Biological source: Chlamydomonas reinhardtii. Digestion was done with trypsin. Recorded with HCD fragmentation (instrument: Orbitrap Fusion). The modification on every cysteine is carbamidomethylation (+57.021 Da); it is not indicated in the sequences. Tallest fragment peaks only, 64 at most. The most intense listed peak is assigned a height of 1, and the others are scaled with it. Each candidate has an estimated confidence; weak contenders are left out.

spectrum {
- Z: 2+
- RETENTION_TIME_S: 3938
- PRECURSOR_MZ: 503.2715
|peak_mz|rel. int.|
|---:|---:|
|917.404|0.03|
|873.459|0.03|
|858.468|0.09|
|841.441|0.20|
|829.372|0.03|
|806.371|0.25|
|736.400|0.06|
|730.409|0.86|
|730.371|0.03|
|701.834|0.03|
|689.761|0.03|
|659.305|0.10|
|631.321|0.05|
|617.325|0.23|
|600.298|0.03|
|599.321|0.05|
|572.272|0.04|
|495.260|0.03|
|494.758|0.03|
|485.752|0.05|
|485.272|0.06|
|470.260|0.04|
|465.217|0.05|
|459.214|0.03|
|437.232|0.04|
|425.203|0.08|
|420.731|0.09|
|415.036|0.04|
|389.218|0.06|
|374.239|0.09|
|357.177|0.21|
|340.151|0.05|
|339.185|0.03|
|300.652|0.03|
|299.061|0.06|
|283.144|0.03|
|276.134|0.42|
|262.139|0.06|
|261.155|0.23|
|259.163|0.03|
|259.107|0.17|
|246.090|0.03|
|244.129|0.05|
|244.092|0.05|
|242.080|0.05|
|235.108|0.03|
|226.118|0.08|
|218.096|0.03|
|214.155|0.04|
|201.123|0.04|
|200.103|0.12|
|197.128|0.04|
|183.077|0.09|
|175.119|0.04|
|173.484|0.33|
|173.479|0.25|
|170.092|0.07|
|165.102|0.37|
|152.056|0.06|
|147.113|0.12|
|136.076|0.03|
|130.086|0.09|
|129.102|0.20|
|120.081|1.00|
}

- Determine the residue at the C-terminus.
  Lysine, symbol K.

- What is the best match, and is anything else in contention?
  FQLDQLNK, 0.99

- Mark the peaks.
  * 120.081 = Imm-F
* 730.409 = y6
* 276.134 = b2
* 261.155 = y2
* 617.325 = y5
* 357.177 = internal-QLD
* 841.441 = y7-NH3
* 129.102 = y1-H2O
* 259.107 = b2-NH3
* 147.113 = y1
* 420.731 = y7-H2O++
* 130.086 = y1-NH3
* 858.468 = y7
* 374.239 = y3
* 485.272 = y4-NH3
* 389.218 = b3
* 244.092 = internal-DQ
* 244.129 = y2-NH3
* 470.260 = internal-LDQL
* 495.260 = parent-NH3++ M+1
* 600.298 = y5-NH3
* 494.758 = parent-NH3++
* 300.652 = y5-NH3++
Likely also present: AQFSFYDK [z=2] - b2 200.103, y2 262.139, y3 425.203, y4 572.272, y5 659.305, y6 806.371